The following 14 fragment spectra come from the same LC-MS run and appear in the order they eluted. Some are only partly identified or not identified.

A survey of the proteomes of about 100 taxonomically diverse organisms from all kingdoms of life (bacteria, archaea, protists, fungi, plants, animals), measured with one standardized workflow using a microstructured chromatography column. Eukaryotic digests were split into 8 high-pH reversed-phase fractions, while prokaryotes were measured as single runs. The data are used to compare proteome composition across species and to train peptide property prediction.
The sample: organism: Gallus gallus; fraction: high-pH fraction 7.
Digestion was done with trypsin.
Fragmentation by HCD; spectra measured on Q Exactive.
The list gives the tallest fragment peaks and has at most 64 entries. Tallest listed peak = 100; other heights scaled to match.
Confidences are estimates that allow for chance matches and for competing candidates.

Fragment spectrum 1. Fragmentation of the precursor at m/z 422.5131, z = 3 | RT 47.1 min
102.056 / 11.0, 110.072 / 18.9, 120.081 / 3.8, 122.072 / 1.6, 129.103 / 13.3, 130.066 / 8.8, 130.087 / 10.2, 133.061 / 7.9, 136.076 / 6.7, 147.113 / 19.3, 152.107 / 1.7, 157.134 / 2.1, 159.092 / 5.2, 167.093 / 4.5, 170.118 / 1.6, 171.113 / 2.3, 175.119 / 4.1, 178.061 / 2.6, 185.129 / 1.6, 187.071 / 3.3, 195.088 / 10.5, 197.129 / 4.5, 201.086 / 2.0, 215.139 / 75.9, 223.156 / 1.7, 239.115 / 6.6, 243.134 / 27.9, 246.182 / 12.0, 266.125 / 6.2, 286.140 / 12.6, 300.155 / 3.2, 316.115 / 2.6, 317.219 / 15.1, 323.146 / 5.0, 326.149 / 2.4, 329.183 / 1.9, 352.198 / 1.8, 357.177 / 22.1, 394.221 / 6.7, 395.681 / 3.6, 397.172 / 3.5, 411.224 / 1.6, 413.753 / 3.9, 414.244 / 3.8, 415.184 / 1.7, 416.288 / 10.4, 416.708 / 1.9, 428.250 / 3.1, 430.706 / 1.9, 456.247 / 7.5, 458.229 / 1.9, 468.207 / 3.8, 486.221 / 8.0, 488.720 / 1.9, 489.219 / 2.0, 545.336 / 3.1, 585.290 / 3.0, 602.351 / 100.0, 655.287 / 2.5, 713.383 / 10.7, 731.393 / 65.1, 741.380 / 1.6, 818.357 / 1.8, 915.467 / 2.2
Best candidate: GHWHHYWEN
Probability: 0.35
Close rivals: GLEDTDGDGDSGK, probability 0.10
Precursor neutral mass: 1264.517 Da
Fragment ions under the best match: y1 (133.061), b2 (195.088), b5 (655.287), b6 (818.357), a2 (167.093), imm E (102.056), imm H (110.072), imm Y (136.076), imm W (159.092)

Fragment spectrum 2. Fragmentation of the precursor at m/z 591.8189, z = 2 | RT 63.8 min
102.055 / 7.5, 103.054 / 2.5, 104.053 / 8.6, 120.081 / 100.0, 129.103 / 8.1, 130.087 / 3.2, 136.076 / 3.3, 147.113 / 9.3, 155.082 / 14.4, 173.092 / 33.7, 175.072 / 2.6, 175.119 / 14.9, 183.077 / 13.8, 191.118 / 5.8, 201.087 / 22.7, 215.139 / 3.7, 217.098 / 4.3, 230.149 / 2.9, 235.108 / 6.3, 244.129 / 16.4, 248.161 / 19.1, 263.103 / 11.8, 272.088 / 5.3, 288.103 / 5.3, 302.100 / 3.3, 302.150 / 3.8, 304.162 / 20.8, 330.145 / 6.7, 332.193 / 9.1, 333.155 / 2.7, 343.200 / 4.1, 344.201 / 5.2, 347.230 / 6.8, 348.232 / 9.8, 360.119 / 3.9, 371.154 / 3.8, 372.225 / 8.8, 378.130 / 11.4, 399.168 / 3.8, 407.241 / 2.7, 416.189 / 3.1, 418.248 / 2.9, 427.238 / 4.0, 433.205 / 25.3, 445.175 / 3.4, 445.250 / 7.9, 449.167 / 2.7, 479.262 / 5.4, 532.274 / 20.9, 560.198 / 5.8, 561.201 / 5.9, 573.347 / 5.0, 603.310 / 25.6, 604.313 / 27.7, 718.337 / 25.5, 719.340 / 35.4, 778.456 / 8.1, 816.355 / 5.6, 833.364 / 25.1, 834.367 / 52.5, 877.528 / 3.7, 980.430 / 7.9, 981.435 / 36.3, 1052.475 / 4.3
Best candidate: SSMVGVHLPQK
Probability: 0.65
Close rivals: none found
Precursor neutral mass: 1181.623 Da
Fragment ions: y1 (147.113), y3 (372.225), y7 (778.456), y8 (877.528), b2 (175.072), y1-H2O (129.103), y1-NH3 (130.087), b3-H2O (288.103), imm M (104.053)

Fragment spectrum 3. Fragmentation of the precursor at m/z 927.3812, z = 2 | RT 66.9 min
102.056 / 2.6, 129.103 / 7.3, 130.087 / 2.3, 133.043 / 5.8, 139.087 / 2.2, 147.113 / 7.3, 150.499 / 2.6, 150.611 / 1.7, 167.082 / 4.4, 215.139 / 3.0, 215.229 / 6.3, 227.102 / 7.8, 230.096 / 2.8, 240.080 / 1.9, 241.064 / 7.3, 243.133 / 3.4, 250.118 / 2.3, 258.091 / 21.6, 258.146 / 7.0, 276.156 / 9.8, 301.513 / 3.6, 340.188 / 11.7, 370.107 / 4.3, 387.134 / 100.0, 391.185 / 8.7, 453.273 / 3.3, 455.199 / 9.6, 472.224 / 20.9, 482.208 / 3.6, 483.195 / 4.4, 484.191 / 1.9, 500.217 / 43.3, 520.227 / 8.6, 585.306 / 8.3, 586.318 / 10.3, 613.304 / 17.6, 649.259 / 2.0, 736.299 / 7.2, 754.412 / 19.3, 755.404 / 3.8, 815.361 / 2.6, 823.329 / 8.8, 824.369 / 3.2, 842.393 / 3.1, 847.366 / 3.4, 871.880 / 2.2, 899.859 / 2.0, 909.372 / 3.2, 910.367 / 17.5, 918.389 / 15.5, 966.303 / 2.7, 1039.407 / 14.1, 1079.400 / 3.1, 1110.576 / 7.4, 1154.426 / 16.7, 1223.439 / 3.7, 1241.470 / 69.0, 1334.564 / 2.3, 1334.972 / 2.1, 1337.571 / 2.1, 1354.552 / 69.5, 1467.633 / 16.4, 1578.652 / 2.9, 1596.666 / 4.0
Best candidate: no peptide assigned
Precursor neutral mass: 1852.748 Da

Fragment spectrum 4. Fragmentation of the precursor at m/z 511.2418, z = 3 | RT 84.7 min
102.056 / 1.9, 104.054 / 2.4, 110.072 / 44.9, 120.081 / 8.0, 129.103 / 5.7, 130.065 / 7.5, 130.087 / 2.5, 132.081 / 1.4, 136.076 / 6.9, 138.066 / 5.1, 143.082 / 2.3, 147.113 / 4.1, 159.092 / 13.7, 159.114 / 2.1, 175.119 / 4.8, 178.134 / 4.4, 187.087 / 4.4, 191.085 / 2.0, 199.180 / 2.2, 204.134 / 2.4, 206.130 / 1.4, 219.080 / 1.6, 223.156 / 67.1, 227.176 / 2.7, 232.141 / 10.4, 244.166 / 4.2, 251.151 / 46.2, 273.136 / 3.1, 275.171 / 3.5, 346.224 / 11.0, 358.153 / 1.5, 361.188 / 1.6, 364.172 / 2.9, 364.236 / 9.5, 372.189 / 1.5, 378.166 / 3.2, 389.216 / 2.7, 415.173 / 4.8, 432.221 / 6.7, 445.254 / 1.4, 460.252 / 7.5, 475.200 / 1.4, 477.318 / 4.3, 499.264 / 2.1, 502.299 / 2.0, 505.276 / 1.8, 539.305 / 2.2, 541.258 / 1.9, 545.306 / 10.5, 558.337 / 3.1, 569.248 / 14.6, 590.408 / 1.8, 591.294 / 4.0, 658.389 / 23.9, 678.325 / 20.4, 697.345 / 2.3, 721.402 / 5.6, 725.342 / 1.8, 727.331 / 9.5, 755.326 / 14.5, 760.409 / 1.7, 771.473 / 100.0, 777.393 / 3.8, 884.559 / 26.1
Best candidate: [Carbamidomethyl]-HYGPGWVSMANAGK
Probability: 0.50
Close rivals: H[Carbamidomethyl]YGPGWVSMANAGK, probability 0.25
Precursor neutral mass: 1530.704 Da
Fragment ions under the best match: y1 (147.113), y2 (204.134), y3 (275.171), y4 (389.216), y5 (460.252), y6 (591.294), y7 (678.325), y8 (777.393), b2 (358.153), b3 (415.173), b5 (569.248), b6 (755.326), b6++ (378.166), y1-H2O (129.103), y1-NH3 (130.087), y4-NH3 (372.189), a6 (727.331), imm M (104.054), imm H (110.072), imm Y (136.076), imm W (159.092)

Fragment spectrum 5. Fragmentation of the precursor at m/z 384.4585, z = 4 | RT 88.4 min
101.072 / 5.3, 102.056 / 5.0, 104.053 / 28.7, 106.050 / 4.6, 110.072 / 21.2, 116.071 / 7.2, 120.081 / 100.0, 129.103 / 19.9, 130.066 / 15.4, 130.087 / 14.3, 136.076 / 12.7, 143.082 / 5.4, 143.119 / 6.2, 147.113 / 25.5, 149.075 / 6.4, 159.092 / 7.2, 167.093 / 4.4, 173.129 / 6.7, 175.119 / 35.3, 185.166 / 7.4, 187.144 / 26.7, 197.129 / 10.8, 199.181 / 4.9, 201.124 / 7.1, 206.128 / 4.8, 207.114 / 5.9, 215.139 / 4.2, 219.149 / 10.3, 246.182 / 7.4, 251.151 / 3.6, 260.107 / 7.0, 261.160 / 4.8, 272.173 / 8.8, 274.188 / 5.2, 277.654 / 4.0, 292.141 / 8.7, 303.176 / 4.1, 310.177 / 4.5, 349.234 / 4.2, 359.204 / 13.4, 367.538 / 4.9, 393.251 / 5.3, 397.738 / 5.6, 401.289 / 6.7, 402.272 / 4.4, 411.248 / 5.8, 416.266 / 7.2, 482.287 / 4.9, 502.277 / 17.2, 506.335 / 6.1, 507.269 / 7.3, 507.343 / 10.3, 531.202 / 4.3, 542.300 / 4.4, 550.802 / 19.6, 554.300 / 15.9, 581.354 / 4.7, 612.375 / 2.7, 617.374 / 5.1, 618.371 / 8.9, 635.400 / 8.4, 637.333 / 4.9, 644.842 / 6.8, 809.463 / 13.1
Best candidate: VFSTPH[Carbamidomethyl]GLEVHVR
Probability: 0.70
Close rivals: none found
Precursor neutral mass: 1533.805 Da
Fragment ions: y1 (175.119), y2 (274.188), y3 (411.248), y3++ (206.128), y7 (809.463), y8++ (502.277), y9++ (550.802), y9+++ (367.538), y11++ (644.842), a2 (219.149), imm E (102.056), imm H (110.072), imm F (120.081)

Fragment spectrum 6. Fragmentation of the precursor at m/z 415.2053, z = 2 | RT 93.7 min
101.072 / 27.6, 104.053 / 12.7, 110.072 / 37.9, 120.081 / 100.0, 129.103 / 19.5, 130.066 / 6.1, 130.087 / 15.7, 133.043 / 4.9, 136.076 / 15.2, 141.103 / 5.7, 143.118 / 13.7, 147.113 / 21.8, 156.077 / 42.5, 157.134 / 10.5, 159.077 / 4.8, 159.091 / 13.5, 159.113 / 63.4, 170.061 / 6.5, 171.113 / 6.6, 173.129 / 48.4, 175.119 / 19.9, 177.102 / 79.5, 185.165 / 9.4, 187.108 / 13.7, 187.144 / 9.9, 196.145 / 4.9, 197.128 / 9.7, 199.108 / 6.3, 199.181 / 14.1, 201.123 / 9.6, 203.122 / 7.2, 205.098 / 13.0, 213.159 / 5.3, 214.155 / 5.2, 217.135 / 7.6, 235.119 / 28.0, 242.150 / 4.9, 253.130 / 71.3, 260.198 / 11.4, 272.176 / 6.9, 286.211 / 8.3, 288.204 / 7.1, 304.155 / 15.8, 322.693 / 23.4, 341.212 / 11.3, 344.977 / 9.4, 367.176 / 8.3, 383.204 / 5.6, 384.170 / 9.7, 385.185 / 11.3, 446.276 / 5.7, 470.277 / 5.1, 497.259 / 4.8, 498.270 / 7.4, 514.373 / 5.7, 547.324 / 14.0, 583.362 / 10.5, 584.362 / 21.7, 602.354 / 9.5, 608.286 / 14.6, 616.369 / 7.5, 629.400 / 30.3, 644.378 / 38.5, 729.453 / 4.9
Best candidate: GFQIMPH
Probability: 0.98
Close rivals: none found
Mods: none
Elemental formula: C38H56N10O9S
Precursor error: +1.0 ppm
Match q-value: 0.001
Species: Gallus gallus
Precursor neutral mass: 828.396 Da
Fragment ions: y1 (156.077), y2 (253.130), y3 (384.170), y4 (497.259), b2 (205.098), y2-H2O (235.119), y5-NH3 (608.286), a2 (177.102), imm Q (101.072), imm M (104.053), imm H (110.072), imm F (120.081)

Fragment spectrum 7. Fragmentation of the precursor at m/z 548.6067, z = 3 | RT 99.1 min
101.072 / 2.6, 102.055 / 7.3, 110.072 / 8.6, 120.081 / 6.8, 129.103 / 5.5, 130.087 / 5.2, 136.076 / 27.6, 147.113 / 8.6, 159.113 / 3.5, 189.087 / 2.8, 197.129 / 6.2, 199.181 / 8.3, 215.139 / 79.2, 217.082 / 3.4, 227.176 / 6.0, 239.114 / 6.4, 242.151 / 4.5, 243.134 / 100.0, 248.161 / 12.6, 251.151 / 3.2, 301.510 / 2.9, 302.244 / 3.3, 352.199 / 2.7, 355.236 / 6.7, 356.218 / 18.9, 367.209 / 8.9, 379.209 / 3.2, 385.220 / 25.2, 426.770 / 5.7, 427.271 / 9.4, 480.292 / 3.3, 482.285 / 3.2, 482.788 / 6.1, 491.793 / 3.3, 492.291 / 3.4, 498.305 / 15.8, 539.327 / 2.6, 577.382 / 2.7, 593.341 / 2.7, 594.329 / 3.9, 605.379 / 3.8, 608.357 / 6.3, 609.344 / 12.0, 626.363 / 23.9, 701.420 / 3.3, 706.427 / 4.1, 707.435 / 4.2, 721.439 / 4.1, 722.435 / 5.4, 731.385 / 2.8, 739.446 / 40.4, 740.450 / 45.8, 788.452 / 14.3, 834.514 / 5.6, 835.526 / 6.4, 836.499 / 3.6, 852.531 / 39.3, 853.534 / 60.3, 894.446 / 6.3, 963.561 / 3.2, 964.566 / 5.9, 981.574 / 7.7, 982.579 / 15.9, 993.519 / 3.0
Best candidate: VSESFTVYHYNGLK
Probability: 0.80
Close rivals: none found
Precursor neutral mass: 1642.798 Da
Fragment ions: y1 (147.113), y3++ (159.113), y5 (594.329), y6 (731.385), y7 (894.446), y8 (993.519), y1-H2O (129.103), y1-NH3 (130.087), imm E (102.055), imm H (110.072), imm F (120.081), imm Y (136.076)

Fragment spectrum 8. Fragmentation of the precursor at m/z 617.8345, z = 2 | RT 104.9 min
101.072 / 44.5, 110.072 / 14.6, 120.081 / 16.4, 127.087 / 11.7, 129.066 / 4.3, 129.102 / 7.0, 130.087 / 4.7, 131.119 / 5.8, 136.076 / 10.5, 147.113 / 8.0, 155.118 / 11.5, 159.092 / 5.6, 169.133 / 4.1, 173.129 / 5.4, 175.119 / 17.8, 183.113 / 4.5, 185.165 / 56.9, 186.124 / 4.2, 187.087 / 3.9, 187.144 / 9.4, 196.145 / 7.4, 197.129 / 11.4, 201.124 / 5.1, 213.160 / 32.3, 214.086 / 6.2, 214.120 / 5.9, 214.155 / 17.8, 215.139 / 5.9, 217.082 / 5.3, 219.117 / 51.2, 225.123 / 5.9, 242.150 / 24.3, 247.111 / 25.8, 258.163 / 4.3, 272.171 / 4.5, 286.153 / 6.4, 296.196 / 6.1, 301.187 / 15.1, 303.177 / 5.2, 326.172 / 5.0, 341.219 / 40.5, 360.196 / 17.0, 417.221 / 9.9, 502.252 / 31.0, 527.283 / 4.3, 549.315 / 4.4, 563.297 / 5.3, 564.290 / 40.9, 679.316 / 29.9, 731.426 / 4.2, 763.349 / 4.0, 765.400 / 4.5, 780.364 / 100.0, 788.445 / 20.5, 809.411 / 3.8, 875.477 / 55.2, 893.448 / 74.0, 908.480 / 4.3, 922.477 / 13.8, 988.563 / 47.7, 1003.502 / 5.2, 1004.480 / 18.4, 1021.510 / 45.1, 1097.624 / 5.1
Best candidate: VLQITDFNQR at M+1
Probability: 0.99
Close rivals: none found
Mods: none
Elemental formula: C54H88N16O17
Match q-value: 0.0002
Species: Gallus gallus
Precursor neutral mass: 1233.654 Da (M+1 peak)
Fragment ions: y1 (175.119), y2 (303.177), y3 (417.221), y4 (564.290), y5 (679.316), y6 (780.364), y7 (893.448), y8 (1021.510), b2 (213.160), b3 (341.219), y2-NH3 (286.153), y8-H2O (1003.502), y8-NH3 (1004.480), y8-H2O++ (502.252), a2 (185.165), internal IT-CO (187.144), internal IT-H2O (197.129), internal LQ-CO (214.155), internal IT (215.139), internal TD (217.082), internal LQ (242.150), imm Q (101.072), imm F (120.081)

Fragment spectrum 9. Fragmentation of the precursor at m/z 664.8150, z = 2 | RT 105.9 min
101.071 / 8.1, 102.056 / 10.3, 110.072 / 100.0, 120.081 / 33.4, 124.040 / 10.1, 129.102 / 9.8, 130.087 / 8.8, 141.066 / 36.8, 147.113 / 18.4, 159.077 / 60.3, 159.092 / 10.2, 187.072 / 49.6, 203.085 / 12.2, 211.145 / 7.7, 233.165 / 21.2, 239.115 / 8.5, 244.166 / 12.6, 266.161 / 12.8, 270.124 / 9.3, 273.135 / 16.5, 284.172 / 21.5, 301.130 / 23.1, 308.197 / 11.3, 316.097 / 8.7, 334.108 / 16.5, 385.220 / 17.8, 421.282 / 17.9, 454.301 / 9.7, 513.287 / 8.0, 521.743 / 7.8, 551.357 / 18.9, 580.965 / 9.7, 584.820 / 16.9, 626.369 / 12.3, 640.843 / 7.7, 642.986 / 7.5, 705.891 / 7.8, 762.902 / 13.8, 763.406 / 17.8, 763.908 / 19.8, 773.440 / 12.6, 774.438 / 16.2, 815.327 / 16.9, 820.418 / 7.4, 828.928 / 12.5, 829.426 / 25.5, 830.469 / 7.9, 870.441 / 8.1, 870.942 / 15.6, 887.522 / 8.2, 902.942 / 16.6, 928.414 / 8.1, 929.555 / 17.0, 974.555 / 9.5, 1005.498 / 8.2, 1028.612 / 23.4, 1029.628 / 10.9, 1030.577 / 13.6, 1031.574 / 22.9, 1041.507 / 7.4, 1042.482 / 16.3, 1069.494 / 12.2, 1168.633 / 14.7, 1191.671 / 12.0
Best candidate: WTLLGSSEGQNH
Probability: 0.55
Close rivals: none found
Precursor neutral mass: 1327.615 Da
Fragment ions: y2 (270.124), y8 (815.327), y9 (928.414), y10 (1041.507), b10-NH3 (1042.482), imm Q (101.071), imm E (102.056), imm H (110.072), imm W (159.092)

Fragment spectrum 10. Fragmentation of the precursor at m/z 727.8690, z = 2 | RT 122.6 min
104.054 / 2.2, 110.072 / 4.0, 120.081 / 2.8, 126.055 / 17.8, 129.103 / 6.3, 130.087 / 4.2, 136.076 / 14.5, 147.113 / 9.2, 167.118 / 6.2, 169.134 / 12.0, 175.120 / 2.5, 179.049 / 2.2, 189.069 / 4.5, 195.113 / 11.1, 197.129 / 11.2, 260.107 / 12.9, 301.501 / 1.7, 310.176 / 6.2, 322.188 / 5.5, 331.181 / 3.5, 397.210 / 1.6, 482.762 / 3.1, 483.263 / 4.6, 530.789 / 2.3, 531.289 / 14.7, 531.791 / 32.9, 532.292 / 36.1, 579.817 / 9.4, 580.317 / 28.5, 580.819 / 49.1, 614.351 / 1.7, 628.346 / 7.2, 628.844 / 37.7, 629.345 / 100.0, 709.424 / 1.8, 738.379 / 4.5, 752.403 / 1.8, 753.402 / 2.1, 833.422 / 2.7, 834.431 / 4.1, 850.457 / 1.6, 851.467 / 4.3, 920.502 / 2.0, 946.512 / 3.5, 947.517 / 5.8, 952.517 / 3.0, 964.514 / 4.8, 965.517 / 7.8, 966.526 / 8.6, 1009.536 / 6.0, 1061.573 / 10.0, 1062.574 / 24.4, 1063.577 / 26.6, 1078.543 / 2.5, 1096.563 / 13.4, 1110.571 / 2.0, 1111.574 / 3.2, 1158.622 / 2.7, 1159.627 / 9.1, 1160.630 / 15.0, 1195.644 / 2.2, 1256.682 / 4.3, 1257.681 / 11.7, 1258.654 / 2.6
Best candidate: MGAVSGTLTVTDFR
Probability: 0.90
Close rivals: none found
Mods: none
Elemental formula: C62H103N17O21S
Precursor error: -0.0 ppm
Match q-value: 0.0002
Species: Gallus gallus
Precursor neutral mass: 1453.723 Da
Fragment ions: y1 (175.120), y2 (322.188), y6 (738.379), y7 (851.467), y8 (952.517), y9 (1009.536), y10 (1096.563), y11 (1195.644), b2 (189.069), b3 (260.107), y7-NH3 (834.431), y10-H2O (1078.543), imm M (104.054), imm F (120.081)

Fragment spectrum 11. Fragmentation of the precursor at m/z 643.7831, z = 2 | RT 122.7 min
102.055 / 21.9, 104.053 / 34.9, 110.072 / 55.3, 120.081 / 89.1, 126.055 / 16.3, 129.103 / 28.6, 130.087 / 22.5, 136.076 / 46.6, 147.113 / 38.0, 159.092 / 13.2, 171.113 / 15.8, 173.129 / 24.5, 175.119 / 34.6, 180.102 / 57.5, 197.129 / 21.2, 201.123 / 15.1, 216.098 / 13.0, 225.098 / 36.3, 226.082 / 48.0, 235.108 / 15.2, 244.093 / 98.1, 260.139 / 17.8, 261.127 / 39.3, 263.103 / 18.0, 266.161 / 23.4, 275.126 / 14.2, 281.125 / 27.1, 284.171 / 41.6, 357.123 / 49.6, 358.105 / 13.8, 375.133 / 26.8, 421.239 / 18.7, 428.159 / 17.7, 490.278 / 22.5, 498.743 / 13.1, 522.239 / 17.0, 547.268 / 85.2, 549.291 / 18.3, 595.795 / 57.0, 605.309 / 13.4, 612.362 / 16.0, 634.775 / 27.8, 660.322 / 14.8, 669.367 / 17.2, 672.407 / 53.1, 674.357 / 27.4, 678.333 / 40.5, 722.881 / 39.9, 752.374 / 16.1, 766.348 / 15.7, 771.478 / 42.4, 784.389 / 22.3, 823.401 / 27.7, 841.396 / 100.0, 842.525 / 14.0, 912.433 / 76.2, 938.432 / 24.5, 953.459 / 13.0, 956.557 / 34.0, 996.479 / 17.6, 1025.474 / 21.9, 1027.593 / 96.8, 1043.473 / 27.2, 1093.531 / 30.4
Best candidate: ENMAYEQHHK
Probability: 0.99
Close rivals: none found
Mods: none
Elemental formula: C54H79N17O18S
Precursor error: +0.5 ppm
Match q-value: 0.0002
Precursor neutral mass: 1285.552 Da
Fragment ions: y1 (147.113), y2 (284.171), y4 (549.291), y5 (678.333), y6 (841.396), y7 (912.433), y8 (1043.473), y8++ (522.239), b2 (244.093), b3 (375.133), y1-H2O (129.103), y1-NH3 (130.087), y2-H2O (266.161), y5-H2O (660.322), b2-H2O (226.082), b3-H2O (357.123), b3-NH3 (358.105), b4-H2O (428.159), a1 (102.055), a2 (216.098), p-H2O++ (634.775), internal AY (235.108), internal HH (275.126), imm M (104.053), imm H (110.072), imm Y (136.076)

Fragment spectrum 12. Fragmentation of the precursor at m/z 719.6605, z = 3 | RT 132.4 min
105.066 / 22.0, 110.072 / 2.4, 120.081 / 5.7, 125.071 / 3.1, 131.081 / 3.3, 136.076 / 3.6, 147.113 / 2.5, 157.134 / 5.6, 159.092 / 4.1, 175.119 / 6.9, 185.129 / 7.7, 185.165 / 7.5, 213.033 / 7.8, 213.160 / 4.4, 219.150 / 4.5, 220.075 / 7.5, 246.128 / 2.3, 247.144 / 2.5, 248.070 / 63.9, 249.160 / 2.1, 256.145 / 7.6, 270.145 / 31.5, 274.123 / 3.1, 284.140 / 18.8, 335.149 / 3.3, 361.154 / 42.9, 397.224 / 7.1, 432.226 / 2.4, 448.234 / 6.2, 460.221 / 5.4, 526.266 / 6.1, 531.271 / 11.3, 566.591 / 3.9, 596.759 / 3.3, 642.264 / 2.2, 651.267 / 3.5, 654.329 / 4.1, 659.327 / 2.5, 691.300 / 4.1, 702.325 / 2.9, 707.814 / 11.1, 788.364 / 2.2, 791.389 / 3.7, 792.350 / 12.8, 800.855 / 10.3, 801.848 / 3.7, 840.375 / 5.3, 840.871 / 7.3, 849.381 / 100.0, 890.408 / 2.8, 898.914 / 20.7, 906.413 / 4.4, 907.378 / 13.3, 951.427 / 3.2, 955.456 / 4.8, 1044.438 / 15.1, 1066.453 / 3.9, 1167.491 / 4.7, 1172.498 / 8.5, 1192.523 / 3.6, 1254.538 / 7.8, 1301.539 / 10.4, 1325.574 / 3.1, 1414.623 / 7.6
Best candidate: SC[Carbamidomethyl]IVPWLEQHDTC[Carbamidomethyl]PVC[Carbamidomethyl]R
Probability: 0.99
Close rivals: none found
Mods: carbamidomethylation on C2, carbamidomethylation on C13 and carbamidomethylation on C16
Elemental formula: C91H141N27O28S3
Precursor error: -0.2 ppm
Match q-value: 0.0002
Species: Gallus gallus
Precursor neutral mass: 2155.960 Da
Fragment ions: y1 (175.119), y2 (335.149), y4 (531.271), y5 (691.300), y6 (792.350), y7 (907.378), y8 (1044.438), y9 (1172.498), y10 (1301.539), y10++ (651.267), y11 (1414.623), y11++ (707.814), y12++ (800.855), y13++ (849.381), y14++ (898.914), y15++ (955.456), b2 (248.070), b3 (361.154), b4 (460.221), y10-H2O++ (642.264), y13-H2O++ (840.375), y13-NH3++ (840.871), y14-NH3++ (890.408), a2 (220.075), a4 (432.226), internal IV-CO (185.165), internal IV (213.160), internal C[Carbamidomethyl]I-CO (246.128), internal PW-CO (256.145), internal C[Carbamidomethyl]I (274.123), internal PW (284.140), internal PWL (397.224), internal PWLE (526.266), internal PWLEQ (654.329), internal PWLEQH (791.389), imm H (110.072), imm W (159.092)

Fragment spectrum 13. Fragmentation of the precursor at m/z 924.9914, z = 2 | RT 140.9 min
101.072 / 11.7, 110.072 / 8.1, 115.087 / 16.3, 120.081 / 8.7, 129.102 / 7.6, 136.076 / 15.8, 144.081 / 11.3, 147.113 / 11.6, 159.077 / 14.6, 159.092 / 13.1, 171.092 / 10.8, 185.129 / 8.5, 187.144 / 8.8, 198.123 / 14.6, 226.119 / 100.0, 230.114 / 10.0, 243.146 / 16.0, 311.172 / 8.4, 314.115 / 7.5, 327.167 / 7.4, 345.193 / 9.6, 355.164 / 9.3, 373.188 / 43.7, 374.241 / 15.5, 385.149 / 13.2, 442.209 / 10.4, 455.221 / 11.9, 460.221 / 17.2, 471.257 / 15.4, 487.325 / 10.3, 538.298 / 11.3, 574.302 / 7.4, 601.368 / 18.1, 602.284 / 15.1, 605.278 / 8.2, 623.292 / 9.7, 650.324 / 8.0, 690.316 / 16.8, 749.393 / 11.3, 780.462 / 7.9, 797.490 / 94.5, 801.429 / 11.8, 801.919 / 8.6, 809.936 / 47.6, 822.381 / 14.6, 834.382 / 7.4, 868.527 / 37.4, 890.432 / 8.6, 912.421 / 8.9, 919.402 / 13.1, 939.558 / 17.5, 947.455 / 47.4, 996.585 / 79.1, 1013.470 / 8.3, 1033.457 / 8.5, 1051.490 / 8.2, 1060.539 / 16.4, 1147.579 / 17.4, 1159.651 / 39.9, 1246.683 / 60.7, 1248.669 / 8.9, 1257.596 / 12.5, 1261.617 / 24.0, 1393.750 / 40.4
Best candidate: TGAPQFSYGAAPVNLNIK at M+1
Probability: 0.99
Close rivals: none found
Mods: none
Elemental formula: C84H130N22O25
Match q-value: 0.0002
Precursor neutral mass: 1847.968 Da (M+1 peak)
Fragment ions: y1 (147.113), y3 (374.241), y4 (487.325), y5 (601.368), y7 (797.490), y8 (868.527), y9 (939.558), y10 (996.585), y11 (1159.651), y12 (1246.683), y13 (1393.750), y15++ (809.936), b2 (159.077), b3 (230.114), b4 (327.167), b5 (455.221), b11 (1051.490), y1-H2O (129.102), y7-NH3 (780.462), y15-NH3++ (801.429), b8-H2O (834.382), internal PQ-CO (198.123), internal PQ (226.119), internal PVN (311.172), internal PQF (373.188), internal PQFS (460.221), internal PVNLN (538.298), imm Q (101.072), imm F (120.081), imm Y (136.076)

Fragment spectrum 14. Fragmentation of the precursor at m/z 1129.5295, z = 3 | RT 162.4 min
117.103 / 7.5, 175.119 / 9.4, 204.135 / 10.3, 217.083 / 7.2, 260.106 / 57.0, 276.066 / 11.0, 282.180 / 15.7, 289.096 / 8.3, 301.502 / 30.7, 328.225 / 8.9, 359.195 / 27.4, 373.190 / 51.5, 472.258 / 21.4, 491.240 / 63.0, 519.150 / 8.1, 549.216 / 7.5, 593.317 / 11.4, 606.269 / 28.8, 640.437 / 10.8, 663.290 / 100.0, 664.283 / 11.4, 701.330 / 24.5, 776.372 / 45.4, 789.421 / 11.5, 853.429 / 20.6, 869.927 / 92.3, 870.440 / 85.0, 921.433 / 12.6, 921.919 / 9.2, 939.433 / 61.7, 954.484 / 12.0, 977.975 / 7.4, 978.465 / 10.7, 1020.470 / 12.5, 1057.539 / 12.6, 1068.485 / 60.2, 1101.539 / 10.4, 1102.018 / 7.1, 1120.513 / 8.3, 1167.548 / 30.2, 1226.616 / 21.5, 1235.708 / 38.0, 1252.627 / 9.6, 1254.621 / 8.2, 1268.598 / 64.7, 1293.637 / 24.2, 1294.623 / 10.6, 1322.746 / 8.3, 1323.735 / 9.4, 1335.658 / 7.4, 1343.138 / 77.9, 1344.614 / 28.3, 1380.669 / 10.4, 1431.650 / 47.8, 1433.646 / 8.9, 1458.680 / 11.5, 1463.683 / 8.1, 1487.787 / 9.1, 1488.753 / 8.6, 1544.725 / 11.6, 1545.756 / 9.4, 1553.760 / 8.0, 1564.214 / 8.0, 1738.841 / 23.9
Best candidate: VC[Carbamidomethyl]LVNDPRPQNPYC[Carbamidomethyl]QLYTVEYLGN[Deamidated]MAGGR at M+1
Probability: 0.90
Close rivals: none found
Mods: carbamidomethylation on C2, carbamidomethylation on C14 and deamidation on N24
Elemental formula: C146H225N41O46S3
Species: Gallus gallus
Precursor neutral mass: 3385.567 Da (M+1 peak)
Fragment ions: y1 (175.119), y5 (491.240), y6 (606.269), y7 (663.290), y8 (776.372), y9 (939.433), y10 (1068.485), y11 (1167.548), y12 (1268.598), y13 (1431.650), y14 (1544.725), y22++ (1294.623), y23++ (1343.138), b2 (260.106), b3 (373.190), b4 (472.258), b6 (701.330), b8 (954.484), b11 (1293.637), b13 (1553.760), b15++ (921.433), b16++ (977.975), internal C[Carbamidomethyl]Q (289.096), internal PYC[Carbamidomethyl]Q (549.216), internal PRPQN (593.317)